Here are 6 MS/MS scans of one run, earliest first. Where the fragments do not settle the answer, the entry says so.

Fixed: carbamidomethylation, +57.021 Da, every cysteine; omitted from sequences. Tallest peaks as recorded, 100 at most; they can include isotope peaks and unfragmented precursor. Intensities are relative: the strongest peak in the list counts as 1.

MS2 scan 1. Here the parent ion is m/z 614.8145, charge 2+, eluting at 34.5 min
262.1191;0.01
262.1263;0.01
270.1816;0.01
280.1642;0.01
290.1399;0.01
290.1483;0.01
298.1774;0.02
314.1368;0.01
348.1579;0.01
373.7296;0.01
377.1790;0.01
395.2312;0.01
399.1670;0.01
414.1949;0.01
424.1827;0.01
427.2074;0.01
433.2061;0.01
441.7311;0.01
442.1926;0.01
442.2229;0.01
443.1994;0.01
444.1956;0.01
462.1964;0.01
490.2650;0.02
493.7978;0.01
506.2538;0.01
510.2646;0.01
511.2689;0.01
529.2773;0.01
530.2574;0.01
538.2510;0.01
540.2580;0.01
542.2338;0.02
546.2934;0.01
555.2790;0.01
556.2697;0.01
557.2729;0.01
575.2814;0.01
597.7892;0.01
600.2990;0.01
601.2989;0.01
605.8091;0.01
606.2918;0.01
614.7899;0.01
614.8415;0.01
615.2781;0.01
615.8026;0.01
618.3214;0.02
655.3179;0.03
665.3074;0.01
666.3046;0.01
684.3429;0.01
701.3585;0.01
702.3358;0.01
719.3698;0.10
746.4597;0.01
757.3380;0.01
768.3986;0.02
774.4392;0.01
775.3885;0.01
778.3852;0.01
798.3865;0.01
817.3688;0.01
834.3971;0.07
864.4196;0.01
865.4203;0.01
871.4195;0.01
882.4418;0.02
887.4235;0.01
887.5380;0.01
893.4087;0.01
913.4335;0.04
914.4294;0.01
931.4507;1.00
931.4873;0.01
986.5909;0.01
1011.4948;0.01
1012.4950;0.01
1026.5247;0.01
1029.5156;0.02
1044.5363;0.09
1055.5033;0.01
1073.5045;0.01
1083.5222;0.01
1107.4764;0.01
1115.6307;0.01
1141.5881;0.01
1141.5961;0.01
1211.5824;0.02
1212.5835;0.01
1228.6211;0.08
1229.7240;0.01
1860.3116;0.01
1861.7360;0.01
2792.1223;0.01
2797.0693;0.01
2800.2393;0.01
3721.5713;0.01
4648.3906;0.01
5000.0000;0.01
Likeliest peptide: SPIPDTNLSER, probability 0.99
PTMs: none | Bonds covered: 6 of 10 | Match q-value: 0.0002 | Order not shown by the fragments: N7-R11
Fragment matches: 270.1816 a3; 280.1642 b3-H2O; 298.1774 b3; 314.1368 internal PDT; 395.2312 b4; 605.8091 precursor-H2O++; 618.3214 y5; 701.3585 y6-H2O; 719.3698 y6; 817.3688 y7-NH3; 834.3971 y7; 913.4335 y8-H2O; 914.4294 y8-H2O 13C; 931.4507 y8; 1026.5247 y9-H2O; 1044.5363 y9; 1141.5881 y10; 1228.6211 precursor

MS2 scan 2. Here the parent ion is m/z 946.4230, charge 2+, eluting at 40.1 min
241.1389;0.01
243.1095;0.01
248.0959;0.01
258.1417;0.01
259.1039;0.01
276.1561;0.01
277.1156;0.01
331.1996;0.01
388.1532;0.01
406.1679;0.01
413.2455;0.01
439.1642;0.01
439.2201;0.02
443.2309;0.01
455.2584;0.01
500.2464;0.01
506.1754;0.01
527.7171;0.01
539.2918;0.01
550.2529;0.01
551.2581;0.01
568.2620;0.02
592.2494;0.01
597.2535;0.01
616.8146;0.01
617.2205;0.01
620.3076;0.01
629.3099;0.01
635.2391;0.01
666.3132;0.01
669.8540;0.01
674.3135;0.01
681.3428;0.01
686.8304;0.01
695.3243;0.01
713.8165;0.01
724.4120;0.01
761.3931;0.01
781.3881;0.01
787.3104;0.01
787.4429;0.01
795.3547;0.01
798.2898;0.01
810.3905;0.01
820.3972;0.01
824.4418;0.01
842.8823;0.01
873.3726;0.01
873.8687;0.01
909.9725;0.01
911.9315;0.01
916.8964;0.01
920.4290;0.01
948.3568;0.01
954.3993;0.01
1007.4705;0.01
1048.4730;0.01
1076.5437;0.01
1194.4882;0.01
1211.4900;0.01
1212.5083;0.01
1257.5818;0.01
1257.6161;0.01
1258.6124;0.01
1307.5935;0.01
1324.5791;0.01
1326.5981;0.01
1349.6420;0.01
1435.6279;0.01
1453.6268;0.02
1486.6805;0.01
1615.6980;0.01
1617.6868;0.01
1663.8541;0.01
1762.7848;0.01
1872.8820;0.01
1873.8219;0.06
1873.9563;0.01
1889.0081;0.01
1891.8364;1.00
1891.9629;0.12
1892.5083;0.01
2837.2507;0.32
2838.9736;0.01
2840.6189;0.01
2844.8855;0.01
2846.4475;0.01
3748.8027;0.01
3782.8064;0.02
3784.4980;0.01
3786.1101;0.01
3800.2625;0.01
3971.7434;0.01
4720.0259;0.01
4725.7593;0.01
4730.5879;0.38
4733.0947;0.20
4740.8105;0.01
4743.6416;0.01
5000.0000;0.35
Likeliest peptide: EFENDYRQEIEYEK, probability 0.60
Fragment matches: 258.1417 y2-H2O; 259.1039 b2-H2O; 276.1561 y2; 277.1156 b2; 388.1532 b3-H2O; 406.1679 b3; 439.2201 y3; 550.2529 y4-H2O; 568.2620 y4; 597.2535 b9-H2O++; 617.2205 b5-H2O; 620.3076 y9-H2O++; 629.3099 y9++; 635.2391 b5; 681.3428 y5; 686.8304 y10++; 798.2898 b6; 810.3905 y6; 873.3726 b13++; 873.8687 b13++ 13C; 920.4290 y7-H2O; 954.3993 b7; 1076.5437 y8-H2O; 1194.4882 b9-NH3; 1211.4900 b9; 1257.6161 y9; 1324.5791 b10; 1435.6279 b11-H2O; 1453.6268 b11; 1486.6805 y11; 1615.6980 y12; 1762.7848 y13; 1891.8364 precursor

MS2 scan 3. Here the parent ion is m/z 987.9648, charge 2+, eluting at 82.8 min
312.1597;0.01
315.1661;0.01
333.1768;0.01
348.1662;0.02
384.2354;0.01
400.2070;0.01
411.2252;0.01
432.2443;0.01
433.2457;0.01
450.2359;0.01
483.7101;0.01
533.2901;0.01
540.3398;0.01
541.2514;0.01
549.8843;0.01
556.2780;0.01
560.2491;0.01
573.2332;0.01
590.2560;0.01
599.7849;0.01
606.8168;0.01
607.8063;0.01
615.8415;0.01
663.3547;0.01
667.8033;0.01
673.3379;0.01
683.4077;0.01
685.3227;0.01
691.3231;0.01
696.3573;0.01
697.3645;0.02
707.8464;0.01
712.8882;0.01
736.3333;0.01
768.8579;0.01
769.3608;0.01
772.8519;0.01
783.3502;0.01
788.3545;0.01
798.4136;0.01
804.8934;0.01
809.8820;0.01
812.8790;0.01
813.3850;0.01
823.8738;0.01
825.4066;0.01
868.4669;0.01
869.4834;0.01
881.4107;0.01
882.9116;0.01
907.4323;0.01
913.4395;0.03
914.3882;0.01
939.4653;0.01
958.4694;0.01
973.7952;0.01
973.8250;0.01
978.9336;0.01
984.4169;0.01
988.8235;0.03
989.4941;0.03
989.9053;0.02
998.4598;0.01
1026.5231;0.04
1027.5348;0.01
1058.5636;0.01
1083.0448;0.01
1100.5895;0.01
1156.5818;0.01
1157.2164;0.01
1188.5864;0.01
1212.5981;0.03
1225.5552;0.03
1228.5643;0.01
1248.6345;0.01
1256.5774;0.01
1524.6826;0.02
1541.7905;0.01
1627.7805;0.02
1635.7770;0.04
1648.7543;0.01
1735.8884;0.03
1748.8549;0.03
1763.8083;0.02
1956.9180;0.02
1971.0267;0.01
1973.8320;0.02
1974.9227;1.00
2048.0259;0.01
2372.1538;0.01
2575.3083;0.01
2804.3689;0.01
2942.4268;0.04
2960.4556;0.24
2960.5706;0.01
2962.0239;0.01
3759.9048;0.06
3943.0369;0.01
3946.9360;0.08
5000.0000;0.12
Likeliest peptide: [-17.0265]-QVHPDLDFTGWYTVEGK, probability 0.90
PTMs: cyclisation to pyroglutamate on the N-terminus | Bonds covered: 10 of 16 | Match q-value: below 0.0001 | Order not shown by the fragments: Q1-V2, P4-D5, F8-T9, G10-W11, E15-K17
Fragment matches: 315.1661 y3-H2O; 333.1768 y3; 348.1662 b3; 432.2443 y4; 533.2901 y5; 560.2491 b5; 673.3379 b6; 696.3573 y6; 788.3545 b7; 812.8790 b14-H2O++; 813.3850 b14-H2O++ 13C; 882.9116 y15++; 939.4653 y8; 1627.7805 y14; 1974.9227 precursor

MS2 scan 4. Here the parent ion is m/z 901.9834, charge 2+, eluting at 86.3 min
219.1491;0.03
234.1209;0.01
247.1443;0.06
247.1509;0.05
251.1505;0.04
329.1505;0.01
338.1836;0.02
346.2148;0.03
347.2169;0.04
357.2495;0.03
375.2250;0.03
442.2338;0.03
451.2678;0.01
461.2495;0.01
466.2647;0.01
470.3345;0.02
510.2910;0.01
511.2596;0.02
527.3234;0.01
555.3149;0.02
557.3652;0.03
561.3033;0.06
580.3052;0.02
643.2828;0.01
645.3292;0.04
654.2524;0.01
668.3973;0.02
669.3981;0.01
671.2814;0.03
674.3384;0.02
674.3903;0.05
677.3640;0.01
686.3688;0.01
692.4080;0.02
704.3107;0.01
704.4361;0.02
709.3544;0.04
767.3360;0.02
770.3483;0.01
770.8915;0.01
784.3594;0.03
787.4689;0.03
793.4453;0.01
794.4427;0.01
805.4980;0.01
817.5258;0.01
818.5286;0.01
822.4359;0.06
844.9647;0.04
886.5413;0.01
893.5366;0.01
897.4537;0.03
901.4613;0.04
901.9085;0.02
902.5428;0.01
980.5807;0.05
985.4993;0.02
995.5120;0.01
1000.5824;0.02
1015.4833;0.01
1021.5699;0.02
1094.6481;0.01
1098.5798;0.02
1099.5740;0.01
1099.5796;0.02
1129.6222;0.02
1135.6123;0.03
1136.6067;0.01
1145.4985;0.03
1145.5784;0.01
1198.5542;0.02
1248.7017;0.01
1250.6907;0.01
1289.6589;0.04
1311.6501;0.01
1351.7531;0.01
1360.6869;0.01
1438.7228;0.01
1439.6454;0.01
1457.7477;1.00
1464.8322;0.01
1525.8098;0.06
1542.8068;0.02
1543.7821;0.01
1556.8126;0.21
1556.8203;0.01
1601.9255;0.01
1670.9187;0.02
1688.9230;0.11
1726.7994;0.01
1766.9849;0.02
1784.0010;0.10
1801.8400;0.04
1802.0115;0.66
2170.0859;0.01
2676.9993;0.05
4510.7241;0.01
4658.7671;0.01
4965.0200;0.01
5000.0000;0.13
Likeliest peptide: VFVPACENVLLWDLK, probability 0.99
PTMs: only the fixed ones | Bonds covered: 12 of 14 | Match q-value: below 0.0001 | Order not shown by the fragments: V1-F2, L14-K15
Fragment matches: 219.1491 a2; 247.1443 b2; 346.2148 b3; 375.2250 y3; 561.3033 y4; 645.3292 y10++; 671.2814 internal PACENV; 674.3384 b6; 674.3903 y5; 787.4689 y6; 886.5413 y7; 1000.5824 y8; 1129.6222 y9; 1289.6589 y10; 1360.6869 y11; 1457.7477 y12; 1543.7821 b13; 1556.8126 y13
Likely interfering peptide: IHSLEEIYLFSLPIK (2+, m/z 901.51): 251.1505 b2; 338.1836 b3; 357.2495 y3; 451.2678 b4; 470.3345 y4; 557.3652 y5; 580.3052 b5; 704.4361 y6; 709.3544 b6; 822.4359 b7; 980.5807 y8; 985.4993 b8; 1098.5798 b9; 1351.7531 y11; 1464.8322 y12; 1688.9230 y14

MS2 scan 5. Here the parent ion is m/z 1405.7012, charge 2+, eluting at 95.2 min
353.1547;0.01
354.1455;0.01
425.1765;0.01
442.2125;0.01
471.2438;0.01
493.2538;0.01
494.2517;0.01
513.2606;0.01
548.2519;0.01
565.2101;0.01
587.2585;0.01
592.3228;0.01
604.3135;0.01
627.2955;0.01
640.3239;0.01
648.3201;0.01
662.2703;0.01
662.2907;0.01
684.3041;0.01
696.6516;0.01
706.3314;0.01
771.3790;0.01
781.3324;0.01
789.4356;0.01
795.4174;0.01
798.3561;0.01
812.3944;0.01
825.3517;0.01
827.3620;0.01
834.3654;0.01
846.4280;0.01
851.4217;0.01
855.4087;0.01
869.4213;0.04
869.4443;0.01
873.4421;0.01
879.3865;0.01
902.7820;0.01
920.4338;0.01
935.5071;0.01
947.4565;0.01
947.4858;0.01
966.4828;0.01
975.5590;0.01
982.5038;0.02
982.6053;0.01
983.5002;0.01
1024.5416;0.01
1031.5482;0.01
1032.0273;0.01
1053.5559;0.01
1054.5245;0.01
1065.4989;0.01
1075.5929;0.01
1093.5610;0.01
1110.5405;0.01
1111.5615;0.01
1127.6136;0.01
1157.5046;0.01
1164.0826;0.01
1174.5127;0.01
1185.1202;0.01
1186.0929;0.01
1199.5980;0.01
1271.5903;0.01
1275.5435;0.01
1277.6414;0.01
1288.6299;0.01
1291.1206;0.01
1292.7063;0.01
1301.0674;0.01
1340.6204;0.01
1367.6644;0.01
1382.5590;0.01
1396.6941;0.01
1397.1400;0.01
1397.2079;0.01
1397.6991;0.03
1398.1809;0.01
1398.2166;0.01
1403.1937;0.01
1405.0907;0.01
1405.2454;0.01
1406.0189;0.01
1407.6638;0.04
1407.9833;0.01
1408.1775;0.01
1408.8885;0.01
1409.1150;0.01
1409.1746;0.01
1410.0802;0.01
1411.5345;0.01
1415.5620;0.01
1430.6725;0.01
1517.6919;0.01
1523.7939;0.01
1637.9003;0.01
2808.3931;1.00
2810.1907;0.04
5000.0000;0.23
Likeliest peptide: QQNAAGGGGTANFLTGAALGALGGYVFGNR, probability 0.60
Fragment matches: 353.1547 b3-H2O; 354.1455 b3-NH3; 425.1765 b4-NH3; 442.2125 b4; 493.2538 y4; 592.3228 y5; 627.2955 b7; 684.3041 b8; 812.3944 y7; 825.3517 b10-NH3; 869.4213 y8; 982.5038 y9; 983.5002 y9 13C; 1053.5559 y10; 1093.5610 y11-NH3; 1157.5046 b13-NH3; 1174.5127 b13; 1185.1202 y26++; 1277.6414 y28++; 1396.6941 precursor-H2O++; 1397.2079 precursor-H2O++ 13C; 1523.7939 y16

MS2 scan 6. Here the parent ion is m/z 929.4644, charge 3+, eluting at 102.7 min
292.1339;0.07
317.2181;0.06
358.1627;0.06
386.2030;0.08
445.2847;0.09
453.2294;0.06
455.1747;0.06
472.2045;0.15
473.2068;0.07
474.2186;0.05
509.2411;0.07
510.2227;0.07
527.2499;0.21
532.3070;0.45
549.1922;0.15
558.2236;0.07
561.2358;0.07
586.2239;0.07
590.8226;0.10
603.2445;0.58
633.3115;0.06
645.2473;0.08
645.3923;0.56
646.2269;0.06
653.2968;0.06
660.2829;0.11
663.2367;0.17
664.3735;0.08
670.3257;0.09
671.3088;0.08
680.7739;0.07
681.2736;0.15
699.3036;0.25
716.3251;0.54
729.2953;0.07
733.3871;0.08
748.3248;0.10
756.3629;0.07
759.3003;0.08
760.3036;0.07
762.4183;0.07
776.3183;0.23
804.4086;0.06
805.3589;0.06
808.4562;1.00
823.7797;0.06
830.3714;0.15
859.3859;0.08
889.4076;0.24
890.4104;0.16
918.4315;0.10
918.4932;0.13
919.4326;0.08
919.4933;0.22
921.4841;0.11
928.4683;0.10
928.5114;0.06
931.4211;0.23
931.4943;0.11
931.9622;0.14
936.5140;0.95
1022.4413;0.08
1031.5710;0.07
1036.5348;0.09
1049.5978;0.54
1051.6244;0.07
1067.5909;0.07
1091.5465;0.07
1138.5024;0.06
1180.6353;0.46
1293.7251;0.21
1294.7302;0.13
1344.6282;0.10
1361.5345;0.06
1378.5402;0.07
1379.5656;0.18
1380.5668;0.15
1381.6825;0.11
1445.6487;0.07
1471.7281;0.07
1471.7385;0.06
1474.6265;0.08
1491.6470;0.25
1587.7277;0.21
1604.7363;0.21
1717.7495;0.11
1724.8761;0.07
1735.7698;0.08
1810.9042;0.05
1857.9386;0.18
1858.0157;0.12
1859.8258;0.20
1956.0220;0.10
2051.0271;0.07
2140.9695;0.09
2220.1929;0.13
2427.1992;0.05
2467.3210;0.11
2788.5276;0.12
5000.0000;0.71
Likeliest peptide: DLENMVNTSM[+15.9949]NDLLMIQYLSQAVK, probability 0.90
PTMs: oxidation on M10 | Bonds covered: 11 of 23 | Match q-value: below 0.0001 | Order not shown by the fragments: D1-E3, V6-L13, S20-Q21, A22-K24
Fragment matches: 317.2181 y3; 358.1627 b3; 386.2030 internal SQAV; 455.1747 b4-NH3; 472.2045 b4; 473.2068 b4 13C; 532.3070 y5; 590.8226 y10++; 603.2445 b5; 645.3923 y6; 808.4562 y7; 919.4933 y8-NH3; 936.5140 y8; 1049.5978 y9; 1180.6353 y10; 1293.7251 y11; 1294.7302 y11 13C

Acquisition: Sampled organism(s): Adineta vaga. Recorded for this sample: material: whole animal soluble protein extract. Protease for the digest: trypsin. Acquisition was done on timsTOF Pro.